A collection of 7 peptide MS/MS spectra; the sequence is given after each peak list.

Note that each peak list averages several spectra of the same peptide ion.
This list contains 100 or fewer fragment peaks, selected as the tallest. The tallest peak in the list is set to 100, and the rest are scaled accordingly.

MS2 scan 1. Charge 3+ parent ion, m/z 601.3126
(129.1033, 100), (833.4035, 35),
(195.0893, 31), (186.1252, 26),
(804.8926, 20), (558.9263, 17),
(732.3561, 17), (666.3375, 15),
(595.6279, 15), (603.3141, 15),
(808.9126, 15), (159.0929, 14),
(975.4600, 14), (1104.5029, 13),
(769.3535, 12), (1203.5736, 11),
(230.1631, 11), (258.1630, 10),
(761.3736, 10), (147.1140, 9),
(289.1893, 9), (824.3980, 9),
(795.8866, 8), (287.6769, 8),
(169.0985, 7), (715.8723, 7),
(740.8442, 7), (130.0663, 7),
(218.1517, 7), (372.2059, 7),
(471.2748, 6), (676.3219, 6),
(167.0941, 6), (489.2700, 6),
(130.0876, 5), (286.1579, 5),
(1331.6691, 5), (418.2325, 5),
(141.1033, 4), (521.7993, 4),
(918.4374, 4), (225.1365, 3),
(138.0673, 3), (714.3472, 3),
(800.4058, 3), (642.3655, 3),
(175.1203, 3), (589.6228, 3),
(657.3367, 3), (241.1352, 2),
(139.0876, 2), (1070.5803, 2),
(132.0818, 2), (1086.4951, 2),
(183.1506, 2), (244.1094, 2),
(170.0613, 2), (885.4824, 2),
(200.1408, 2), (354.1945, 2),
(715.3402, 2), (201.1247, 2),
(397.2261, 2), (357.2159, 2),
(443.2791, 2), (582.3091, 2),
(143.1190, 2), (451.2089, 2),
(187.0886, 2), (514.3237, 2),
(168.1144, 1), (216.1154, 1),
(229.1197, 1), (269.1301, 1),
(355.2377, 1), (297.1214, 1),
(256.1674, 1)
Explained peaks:
147.1140 → y(1) +K
218.1517 → y(2) +A
289.1893 → y(3) +A
418.2325 → y(4) +E
489.2700 → y(5) +A
603.3141 → y(6) +N
732.3561 → y(7) +E
918.4374 → y(8) +W
975.4600 → y(9) +G
1104.5029 → y(10) +E
1203.5736 → y(11) +V
1331.6691 → y(12) +K
666.3375 → y(12)(2+)
715.8723 → y(13)(2+) +V
808.9126 → y(14)(2+) +W
582.3091 → y(15)(3+) +K
186.1252 → b(2) +GK
372.2059 → b(3) +W
471.2748 → b(4) +V
1070.5803 → b(9)
657.3367 → b(11)(2+) +EN
129.1033 → y(1)-H2O
130.0876 → y(1)-NH3
200.1408 → y(2)-H2O
201.1247 → y(2)-NH3
714.3472 → y(7)-H2O
451.2089 → y(8)-NH3(2+)
1086.4951 → y(10)-H2O
800.4058 → y(14)-NH3(2+)
168.1144 → b(2)-H2O
169.0985 → b(2)-NH3
354.1945 → b(3)-H2O
443.2791 → a(4)
216.1154 → internal-GW-CO
229.1197 → internal-VE
244.1094 → internal-GW
258.1630 → internal-WV-CO
286.1579 → internal-WV
357.2159 → internal-KVE
159.0929 → immonium W
715.3402 → y(7)-H2O isotope
Assignment: GKWVKVEGWENAEAAK
P(correct): 0.99
Modified residues: none; Formula: C82H124N22O24; Calculated monoisotopic mass: 1800.9159 Da; Intensity explained: 59%; Species: Escherichia coli

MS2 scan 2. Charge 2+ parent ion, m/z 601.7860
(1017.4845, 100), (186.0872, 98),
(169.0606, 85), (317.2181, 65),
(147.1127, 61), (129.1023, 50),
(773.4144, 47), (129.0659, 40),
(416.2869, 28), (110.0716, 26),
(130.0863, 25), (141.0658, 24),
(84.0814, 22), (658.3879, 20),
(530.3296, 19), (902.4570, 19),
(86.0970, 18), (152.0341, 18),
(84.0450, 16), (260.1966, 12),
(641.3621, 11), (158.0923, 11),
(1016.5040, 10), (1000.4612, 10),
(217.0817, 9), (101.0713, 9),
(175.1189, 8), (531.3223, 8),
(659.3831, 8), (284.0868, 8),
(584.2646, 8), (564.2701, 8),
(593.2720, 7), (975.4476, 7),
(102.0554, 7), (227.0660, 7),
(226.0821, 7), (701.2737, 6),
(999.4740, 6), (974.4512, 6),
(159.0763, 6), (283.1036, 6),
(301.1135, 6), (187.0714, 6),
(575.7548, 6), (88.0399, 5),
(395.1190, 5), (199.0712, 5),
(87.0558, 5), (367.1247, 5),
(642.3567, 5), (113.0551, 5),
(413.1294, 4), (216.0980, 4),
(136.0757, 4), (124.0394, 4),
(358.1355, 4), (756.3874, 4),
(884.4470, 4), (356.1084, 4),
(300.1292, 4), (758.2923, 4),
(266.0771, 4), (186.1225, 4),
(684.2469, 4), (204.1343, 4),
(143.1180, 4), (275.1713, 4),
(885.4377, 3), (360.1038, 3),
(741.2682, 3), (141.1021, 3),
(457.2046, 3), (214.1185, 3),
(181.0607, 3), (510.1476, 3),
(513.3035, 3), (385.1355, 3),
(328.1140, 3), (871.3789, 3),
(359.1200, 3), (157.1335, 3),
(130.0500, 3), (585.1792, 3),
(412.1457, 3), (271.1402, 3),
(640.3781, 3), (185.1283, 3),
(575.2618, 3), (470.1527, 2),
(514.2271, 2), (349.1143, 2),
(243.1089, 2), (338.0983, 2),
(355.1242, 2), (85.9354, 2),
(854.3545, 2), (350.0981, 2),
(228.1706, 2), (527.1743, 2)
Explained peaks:
147.1127 → y(1) +K
260.1966 → y(2) +I
317.2181 → y(3) +G
416.2869 → y(4) +V
530.3296 → y(5) +N
658.3879 → y(6) +Q
773.4144 → y(7) +D
902.4570 → y(8) +E
1017.4845 → y(9) +N[+0.9840]
186.0872 → b(2) +GQ
301.1135 → b(3) +N[+0.9840]
129.1023 → y(1)-H2O
130.0863 → y(1)-NH3
513.3035 → y(5)-NH3
641.3621 → y(6)-NH3
756.3874 → y(7)-NH3
884.4470 → y(8)-H2O
885.4377 → y(8)-NH3
999.4740 → y(9)-H2O
1000.4612 → y(9)-NH3
564.2701 → y(10)-H2O(2+)
169.0606 → b(2)-NH3
283.1036 → b(3)-H2O
284.0868 → b(3)-NH3
412.1457 → b(4)-H2O
413.1294 → b(4)-NH3
527.1743 → b(5)-H2O
158.0923 → a(2)
593.2720 → p-NH3(2+)
186.1225 → internal-NV-CO
214.1185 → internal-NV
243.1089 → internal-QN
271.1402 → internal-NVG
358.1355 → internal-DQN
360.1038 → internal-N[+0.9840]ED
457.2046 → internal-DQNV
84.0450 → immonium E-H2O
84.0814 → immonium K-NH3
86.0970 → immonium L/I
87.0558 → immonium N
88.0399 → immonium D
101.0713 → immonium Q
102.0554 → immonium E
642.3567 → y(6)-NH3 isotope
659.3831 → y(6) isotope
Assignment: GQN[+0.9840]EDQNVGIK
P(correct): 0.99
Modified residues: deamidation on N3; Formula: C48H79N15O21; Calculated monoisotopic mass: 1201.5575 Da; Intensity explained: 72%; Species: Escherichia coli

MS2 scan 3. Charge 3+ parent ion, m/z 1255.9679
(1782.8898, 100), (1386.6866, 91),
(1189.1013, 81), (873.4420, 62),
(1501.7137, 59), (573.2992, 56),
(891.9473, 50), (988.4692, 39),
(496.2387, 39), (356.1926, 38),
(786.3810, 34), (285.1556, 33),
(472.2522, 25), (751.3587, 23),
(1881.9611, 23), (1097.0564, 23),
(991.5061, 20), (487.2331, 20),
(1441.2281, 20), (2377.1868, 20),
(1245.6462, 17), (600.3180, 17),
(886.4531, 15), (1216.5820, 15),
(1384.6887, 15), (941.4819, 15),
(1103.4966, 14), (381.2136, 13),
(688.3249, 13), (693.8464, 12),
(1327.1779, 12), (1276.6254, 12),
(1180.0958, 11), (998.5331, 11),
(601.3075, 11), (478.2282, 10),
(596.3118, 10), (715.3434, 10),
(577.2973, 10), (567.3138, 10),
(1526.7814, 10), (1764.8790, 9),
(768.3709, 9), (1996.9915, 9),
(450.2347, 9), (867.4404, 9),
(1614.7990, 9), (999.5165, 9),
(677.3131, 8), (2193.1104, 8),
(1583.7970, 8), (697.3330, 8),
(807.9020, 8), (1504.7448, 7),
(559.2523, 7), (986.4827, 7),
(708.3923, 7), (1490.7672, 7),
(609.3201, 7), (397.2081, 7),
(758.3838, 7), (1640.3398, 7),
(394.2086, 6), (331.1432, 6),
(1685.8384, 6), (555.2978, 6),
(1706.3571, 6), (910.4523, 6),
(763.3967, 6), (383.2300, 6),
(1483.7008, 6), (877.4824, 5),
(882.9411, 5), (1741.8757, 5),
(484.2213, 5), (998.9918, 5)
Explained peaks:
472.2522 → y(4)
573.2992 → y(5) +T
688.3249 → y(6) +D
873.4420 → y(8) +GK
988.4692 → y(9) +D
1103.4966 → y(10) +D
1216.5820 → y(11) +L
1386.6866 → y(13) +GI
693.8464 → y(13)(2+)
1501.7137 → y(14) +N[+0.9840]
751.3587 → y(14)(2+)
1614.7990 → y(15) +I
807.9020 → y(15)(2+)
1685.8384 → y(16) +A
1782.8898 → y(17) +P
891.9473 → y(17)(2+)
1881.9611 → y(18) +V
941.4819 → y(18)(2+)
1996.9915 → y(19) +D
998.9918 → y(19)(2+)
2193.1104 → y(21) +PV
1097.0564 → y(21)(2+)
2377.1868 → y(23) +PS
1189.1013 → y(23)(2+)
1245.6462 → y(24)(2+) +L
1327.1779 → y(25)(2+) +Y
1384.6887 → y(26)(2+) +D
1441.2281 → y(27)(2+) +I
1490.7672 → y(28)(2+) +V
1583.7970 → y(30)(2+) +DA
1640.3398 → y(31)(2+) +L
285.1556 → b(3) +GVQ
356.1926 → b(4) +A
487.2331 → b(5) +M
600.3180 → b(6) +L
715.3434 → b(7) +D
786.3810 → b(8) +A
998.5331 → b(10) +VI
1276.6254 → b(12) +DY
1483.7008 → y(14)-H2O
1764.8790 → y(17)-H2O
882.9411 → y(17)-H2O(2+)
1180.0958 → y(23)-H2O(2+)
697.3330 → b(7)-H2O
768.3709 → b(8)-H2O
867.4404 → b(9)-H2O
758.3838 → a(8)
331.1432 → internal-QAM
381.2136 → internal-PSPV
397.2081 → internal-PAIN[+0.9840]
496.2387 → internal-PSPVD
567.3138 → internal-PAIN[+0.9840]GI
Assignment: GVQAMLDAVIDYLPSPVDVPAIN[+0.9840]GILDDGKDTPAER
P(correct): 0.99
Modified residues: deamidation on N23; Formula: C165H265N41O57S; Calculated monoisotopic mass: 3764.8819 Da; Intensity explained: 85%; Species: Escherichia coli

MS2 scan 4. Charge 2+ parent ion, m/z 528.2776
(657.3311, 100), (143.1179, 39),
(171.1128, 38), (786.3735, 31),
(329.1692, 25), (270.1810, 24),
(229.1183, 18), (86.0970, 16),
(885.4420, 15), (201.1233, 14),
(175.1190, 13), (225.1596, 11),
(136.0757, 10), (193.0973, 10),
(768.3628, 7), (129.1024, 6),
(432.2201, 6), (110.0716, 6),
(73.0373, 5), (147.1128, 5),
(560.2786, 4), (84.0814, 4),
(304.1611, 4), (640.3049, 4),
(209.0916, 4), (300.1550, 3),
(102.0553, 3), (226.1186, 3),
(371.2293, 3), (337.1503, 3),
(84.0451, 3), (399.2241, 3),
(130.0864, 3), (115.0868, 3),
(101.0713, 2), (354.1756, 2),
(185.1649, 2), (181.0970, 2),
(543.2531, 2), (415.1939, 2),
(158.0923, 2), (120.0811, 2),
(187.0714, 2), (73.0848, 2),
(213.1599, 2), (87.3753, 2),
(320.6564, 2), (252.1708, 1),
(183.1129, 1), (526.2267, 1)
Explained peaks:
175.1190 → y(1) +R
304.1611 → y(2) +E
432.2201 → y(3) +Q
560.2786 → y(4) +Q
657.3311 → y(5) +P
329.1692 → y(5)(2+)
786.3735 → y(6) +E
885.4420 → y(7) +V
171.1128 → b(2) +GL
270.1810 → b(3) +V
399.2241 → b(4) +E
158.0923 → y(1)-NH3
415.1939 → y(3)-NH3
543.2531 → y(4)-NH3
640.3049 → y(5)-NH3
320.6564 → y(5)-NH3(2+)
768.3628 → y(6)-H2O
252.1708 → b(3)-H2O
143.1179 → a(2)
371.2293 → a(4)
185.1649 → internal-LV-CO
201.1233 → internal-VE-CO
213.1599 → internal-LV
226.1186 → internal-PQ
229.1183 → internal-VE
354.1756 → internal-PQQ
84.0451 → immonium E-H2O
86.0970 → immonium L/I
101.0713 → immonium Q
102.0553 → immonium E
Assignment: GLVEPQQER
P(correct): 0.99
Modified residues: none; Formula: C44H74N14O16; Calculated monoisotopic mass: 1054.5407 Da; Intensity explained: 82%; Species: Escherichia coli

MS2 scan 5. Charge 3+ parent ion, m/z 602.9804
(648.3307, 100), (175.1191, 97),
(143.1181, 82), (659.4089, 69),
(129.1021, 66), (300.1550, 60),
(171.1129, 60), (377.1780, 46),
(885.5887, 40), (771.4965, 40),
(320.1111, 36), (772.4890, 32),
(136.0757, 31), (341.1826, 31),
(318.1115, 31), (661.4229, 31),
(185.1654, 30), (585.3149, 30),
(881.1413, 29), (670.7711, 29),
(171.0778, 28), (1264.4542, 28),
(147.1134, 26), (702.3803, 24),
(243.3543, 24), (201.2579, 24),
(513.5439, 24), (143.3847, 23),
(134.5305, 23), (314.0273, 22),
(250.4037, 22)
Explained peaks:
175.1191 → y(1) +R
377.1780 → y(3) +SD
648.3307 → y(6) +GTL
171.1129 → b(2) +GL
300.1550 → b(3) +E
143.1181 → a(2)
Assignment: GLEVGTVTGMTLGTLSDR
P(correct): 0.90
Modified residues: none; Formula: C75H131N21O28S; Calculated monoisotopic mass: 1805.9193 Da; Intensity explained: 36%; Species: Escherichia coli

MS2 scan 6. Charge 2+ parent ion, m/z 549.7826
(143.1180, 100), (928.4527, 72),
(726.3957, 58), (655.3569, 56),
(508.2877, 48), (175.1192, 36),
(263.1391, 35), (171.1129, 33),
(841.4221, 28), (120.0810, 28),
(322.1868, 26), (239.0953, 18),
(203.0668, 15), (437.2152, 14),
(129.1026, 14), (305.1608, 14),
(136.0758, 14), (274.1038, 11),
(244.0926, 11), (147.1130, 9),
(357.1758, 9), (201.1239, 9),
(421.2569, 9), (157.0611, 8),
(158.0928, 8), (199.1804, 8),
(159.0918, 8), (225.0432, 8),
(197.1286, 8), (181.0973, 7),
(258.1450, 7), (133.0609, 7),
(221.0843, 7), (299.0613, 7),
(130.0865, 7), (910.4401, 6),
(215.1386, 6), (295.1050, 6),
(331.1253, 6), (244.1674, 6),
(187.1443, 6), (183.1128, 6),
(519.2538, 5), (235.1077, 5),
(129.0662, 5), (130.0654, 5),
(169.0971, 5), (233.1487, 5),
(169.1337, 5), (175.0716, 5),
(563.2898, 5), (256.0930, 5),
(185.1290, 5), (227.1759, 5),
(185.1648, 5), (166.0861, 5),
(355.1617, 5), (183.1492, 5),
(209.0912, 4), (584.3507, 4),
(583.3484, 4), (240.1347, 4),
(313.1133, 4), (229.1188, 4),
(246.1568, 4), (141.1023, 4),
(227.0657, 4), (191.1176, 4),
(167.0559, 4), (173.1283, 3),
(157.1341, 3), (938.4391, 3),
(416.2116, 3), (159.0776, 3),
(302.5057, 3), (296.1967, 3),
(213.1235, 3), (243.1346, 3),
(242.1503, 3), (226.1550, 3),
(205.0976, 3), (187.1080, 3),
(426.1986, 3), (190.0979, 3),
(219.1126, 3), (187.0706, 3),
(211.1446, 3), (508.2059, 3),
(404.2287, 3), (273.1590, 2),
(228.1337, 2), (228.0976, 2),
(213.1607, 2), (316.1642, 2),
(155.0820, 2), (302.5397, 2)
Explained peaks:
175.1192 → y(1) +R
322.1868 → y(2) +F
421.2569 → y(3) +V
508.2877 → y(4) +S
655.3569 → y(5) +F
726.3957 → y(6) +A
841.4221 → y(7) +D
928.4527 → y(8) +S
171.1129 → b(2) +GL
258.1450 → b(3) +S
158.0928 → y(1)-NH3
305.1608 → y(2)-NH3
404.2287 → y(3)-NH3
910.4401 → y(8)-H2O
240.1347 → b(3)-H2O
355.1617 → b(4)-H2O
426.1986 → b(5)-H2O
143.1180 → a(2)
159.0776 → internal-DA-CO
169.0971 → internal-SV-H2O
173.1283 → internal-LS-CO
175.0716 → internal-SD-CO
183.1128 → internal-LS-H2O
187.0706 → internal-DA
187.1080 → internal-SV
191.1176 → internal-AF-CO
201.1239 → internal-LS
203.0668 → internal-SD
219.1126 → internal-AF
235.1077 → internal-FS
256.0930 → internal-SDA-H2O
274.1038 → internal-SDA
120.0810 → immonium F
Assignment: GLSDAFSVFR
P(correct): 0.99
Modified residues: none; Formula: C50H75N13O15; Calculated monoisotopic mass: 1097.5506 Da; Intensity explained: 63%; Species: Escherichia coli

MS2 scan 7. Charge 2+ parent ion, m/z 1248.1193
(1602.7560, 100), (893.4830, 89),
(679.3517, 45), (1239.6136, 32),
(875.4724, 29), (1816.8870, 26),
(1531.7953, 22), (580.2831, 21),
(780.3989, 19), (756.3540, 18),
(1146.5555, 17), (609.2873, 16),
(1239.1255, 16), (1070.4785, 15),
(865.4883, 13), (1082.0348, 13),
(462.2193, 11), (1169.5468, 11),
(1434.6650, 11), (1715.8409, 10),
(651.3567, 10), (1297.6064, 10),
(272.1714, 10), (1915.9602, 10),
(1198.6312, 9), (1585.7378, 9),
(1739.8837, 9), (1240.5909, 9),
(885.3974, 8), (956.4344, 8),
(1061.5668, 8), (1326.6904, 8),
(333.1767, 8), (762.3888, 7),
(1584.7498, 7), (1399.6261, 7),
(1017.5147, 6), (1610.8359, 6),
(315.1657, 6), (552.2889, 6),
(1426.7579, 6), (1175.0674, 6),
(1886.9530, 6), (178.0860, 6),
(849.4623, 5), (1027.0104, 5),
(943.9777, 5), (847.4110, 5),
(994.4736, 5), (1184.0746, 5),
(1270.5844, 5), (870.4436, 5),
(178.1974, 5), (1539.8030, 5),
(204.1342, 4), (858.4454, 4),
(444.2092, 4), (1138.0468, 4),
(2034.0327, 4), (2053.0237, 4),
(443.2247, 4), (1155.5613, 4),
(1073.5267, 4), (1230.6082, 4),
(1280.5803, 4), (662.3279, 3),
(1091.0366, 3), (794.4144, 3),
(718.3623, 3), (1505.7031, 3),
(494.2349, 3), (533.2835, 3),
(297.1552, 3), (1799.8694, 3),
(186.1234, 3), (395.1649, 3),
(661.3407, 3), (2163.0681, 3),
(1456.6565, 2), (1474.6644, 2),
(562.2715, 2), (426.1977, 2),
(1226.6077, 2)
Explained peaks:
204.1342 → y(2) +GK
333.1767 → y(3) +E
462.2193 → y(4) +E
609.2873 → y(5) +F
756.3540 → y(6) +F
885.3974 → y(7) +E
956.4344 → y(8) +A
1070.4785 → y(9) +N
1169.5468 → y(10) +V
1297.6064 → y(11) +Q
1434.6650 → y(12) +H
1505.7031 → y(13) +A
1602.7560 → y(14) +P
1715.8409 → y(15) +I
1816.8870 → y(16) +T
1915.9602 → y(17) +V
2053.0237 → y(18) +H
1027.0104 → y(18)(2+)
1091.0366 → y(19)(2+) +Q
1155.5613 → y(20)(2+) +E
186.1234 → b(2) +GK
315.1657 → b(3) +E
443.2247 → b(4) +Q
580.2831 → b(5) +H
679.3517 → b(6) +V
780.3989 → b(7) +T
893.4830 → b(8) +I
1061.5668 → b(10) +PA
1198.6312 → b(11) +H
1326.6904 → b(12) +Q
1539.8030 → b(14) +VN
1610.8359 → b(15) +A
1739.8837 → b(16) +E
870.4436 → b(16)(2+)
1886.9530 → b(17) +F
943.9777 → b(17)(2+)
2034.0327 → b(18) +F
1017.5147 → b(18)(2+)
2163.0681 → b(19) +E
1082.0348 → b(19)(2+)
1146.5555 → b(20)(2+) +E
1175.0674 → b(21)(2+) +G
444.2092 → y(4)-H2O
1280.5803 → y(11)-NH3
1584.7498 → y(14)-H2O
1585.7378 → y(14)-NH3
1799.8694 → y(16)-NH3
297.1552 → b(3)-H2O
426.1977 → b(4)-NH3
562.2715 → b(5)-H2O
661.3407 → b(6)-H2O
662.3279 → b(6)-NH3
762.3888 → b(7)-H2O
875.4724 → b(8)-H2O
1073.5267 → b(19)-NH3(2+)
1138.0468 → b(20)-NH3(2+)
552.2889 → a(5)
651.3567 → a(6)
865.4883 → a(8)
1239.6136 → p-NH3(2+)
395.1649 → internal-EQH
494.2349 → internal-EQHV
533.2835 → internal-PAHQV
Assignment: GKEQHVTIPAHQVNAEFFEEGK
P(correct): 0.99
Modified residues: none; Formula: C111H167N31O35; Calculated monoisotopic mass: 2494.2241 Da; Intensity explained: 85%; Species: Escherichia coli

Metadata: The origin of the sample is Escherichia coli. MS/MS fragmentation: HCD.